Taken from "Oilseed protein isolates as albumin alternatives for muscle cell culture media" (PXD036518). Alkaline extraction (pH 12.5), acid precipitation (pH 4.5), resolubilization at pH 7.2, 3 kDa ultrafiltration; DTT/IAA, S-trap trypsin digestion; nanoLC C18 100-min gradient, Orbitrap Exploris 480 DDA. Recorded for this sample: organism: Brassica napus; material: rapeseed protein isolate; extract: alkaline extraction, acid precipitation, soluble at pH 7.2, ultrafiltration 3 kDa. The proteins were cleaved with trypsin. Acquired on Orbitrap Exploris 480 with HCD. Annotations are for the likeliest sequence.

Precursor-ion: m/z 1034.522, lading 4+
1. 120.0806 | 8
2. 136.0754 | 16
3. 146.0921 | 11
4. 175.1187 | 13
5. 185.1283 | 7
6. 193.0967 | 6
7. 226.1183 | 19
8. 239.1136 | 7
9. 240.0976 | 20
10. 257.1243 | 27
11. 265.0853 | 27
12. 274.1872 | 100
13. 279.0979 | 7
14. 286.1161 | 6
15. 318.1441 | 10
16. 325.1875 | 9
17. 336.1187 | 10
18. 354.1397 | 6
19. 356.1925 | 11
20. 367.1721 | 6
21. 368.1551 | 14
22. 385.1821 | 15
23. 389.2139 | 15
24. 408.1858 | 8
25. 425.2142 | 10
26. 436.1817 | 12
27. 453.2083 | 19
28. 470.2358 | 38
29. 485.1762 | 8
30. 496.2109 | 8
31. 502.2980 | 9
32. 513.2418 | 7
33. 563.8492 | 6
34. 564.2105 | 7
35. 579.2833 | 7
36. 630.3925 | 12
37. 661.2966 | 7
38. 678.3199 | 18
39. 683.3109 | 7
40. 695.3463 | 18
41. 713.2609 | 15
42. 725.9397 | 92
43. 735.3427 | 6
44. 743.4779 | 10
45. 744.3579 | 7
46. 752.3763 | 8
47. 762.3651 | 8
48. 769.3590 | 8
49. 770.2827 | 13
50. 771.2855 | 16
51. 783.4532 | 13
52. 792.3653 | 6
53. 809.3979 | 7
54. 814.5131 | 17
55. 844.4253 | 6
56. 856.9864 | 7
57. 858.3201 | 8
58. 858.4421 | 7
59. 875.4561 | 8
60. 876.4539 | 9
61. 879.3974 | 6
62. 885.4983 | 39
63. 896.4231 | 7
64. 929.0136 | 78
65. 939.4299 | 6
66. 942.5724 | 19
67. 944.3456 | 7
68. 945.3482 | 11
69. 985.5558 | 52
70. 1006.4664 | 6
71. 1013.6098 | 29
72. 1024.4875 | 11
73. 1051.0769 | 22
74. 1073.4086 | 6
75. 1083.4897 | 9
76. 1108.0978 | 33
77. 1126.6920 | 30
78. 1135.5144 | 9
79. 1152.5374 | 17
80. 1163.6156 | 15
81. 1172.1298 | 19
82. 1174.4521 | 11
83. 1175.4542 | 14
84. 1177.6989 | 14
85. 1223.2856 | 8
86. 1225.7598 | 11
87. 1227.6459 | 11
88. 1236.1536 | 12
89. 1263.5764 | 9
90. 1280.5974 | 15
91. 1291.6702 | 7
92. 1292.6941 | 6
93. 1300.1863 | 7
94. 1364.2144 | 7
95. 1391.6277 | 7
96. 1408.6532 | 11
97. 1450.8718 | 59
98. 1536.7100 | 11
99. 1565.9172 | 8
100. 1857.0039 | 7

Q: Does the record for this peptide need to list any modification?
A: Negative.

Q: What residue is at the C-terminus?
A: Arginine, written R.

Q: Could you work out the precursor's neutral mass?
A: (m/z − 1.00728) × 4 = 4134.059 Da.

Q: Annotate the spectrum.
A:
| m/z | ion |
|---|---|
| 274.1872 | y2 |
| 725.9397 | y13++ |
| 929.0136 | y17++ |
| 1450.8718 | y13 |
| 985.5558 | y18++ |
| 885.4983 | y16++ |
| 470.2358 | b5 |
| 1108.0978 | y20++ |
| 1126.6920 | y10 |
| 1013.6098 | y9 |
| 257.1243 | internal QQ |
| 1051.0769 | y19++ |
| 942.5724 | y8 |
| 226.1183 | internal PQ |
| 453.2083 | b5-NH3 |
| 1172.1298 | y21++ |
| 695.3463 | b7 |
| 678.3199 | b7-NH3 |
| 814.5131 | y7 |
| 1152.5374 | b12 |
| 389.2139 | y3 |
| 1280.5974 | b13 |
| 385.1821 | internal QQQ |
| 1163.6156 | y21-NH3++ |
| 783.4532 | y14++ |
| 175.1187 | y1 |
| 630.3925 | y5 |
| 1236.1536 | y22++ |
| 1225.7598 | y11 |
| 356.1925 | b4 |
| 1408.6532 | b14 |
| 1024.4875 | b11 |
| 1536.7100 | b15 |
| 1227.6459 | y22-NH3++ |
| 743.4779 | y6 |
| 502.2980 | y4 |
| 1135.5144 | b12-NH3 |
| 325.1875 | internal PQV |
| 1263.5764 | b13-NH3 |
| 120.0806 | immonium F |
| 185.1283 | b2 |
| 513.2418 | internal QQQQ |
| 1291.6702 | y23-NH3++ |
| 1300.1863 | y23++ |
| 856.9864 | y15++ |
| 896.4231 | b10 |
| 1391.6277 | b14-NH3 |
| 1364.2144 | y24++ |
| 563.8492 | y10++ |
| 879.3974 | b10-NH3 |
| 735.3427 | b8-NH3 |
| 286.1161 | internal GNN |
| 792.3653 | b9-NH3 |
| 1006.4664 | b11-H2O |

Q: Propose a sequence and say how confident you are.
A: LAGNNPQGGSQQQQQQQQNMLSGFDPQVLAQALKIDVR
Probability: 99%

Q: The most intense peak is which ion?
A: The ion y2 accounts for m/z 274.1872: the last 2 residues (VR), charge 1+.

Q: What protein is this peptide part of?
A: Cruciferin CRU1 (CRU1, P33525, Brassica napus), residues 231 to 268; number of other genes with the same peptide: 6.

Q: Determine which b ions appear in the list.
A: b2, b4, b5, b7, b10, b11, b12, b13, b14 and b15.

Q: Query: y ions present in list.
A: y1, y2, y3, y4, y5, y6, y7, y8, y9, y10, y11, y13, y14, y15, y16, y17, y18, y19, y20, y21, y22, y23 and y24.